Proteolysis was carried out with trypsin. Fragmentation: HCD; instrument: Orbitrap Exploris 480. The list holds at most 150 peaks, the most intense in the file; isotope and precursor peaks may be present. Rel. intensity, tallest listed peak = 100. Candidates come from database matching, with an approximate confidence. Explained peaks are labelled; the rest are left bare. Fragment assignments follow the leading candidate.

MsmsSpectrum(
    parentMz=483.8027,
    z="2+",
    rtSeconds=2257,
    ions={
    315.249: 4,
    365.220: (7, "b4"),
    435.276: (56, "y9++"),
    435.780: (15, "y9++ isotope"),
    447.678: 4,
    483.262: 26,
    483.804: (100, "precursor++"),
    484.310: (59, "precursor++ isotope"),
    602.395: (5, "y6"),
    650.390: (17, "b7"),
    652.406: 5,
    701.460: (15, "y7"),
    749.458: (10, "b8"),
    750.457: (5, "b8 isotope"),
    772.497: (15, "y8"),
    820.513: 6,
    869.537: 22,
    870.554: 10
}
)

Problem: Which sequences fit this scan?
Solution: PPAVTALVAK (very high, 99%)

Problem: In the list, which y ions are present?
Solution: y6, y7, y8 and y9.

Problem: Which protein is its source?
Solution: Serine/threonine protein kinase (MXAN_6570, Q1CY31), residues 281 to 290.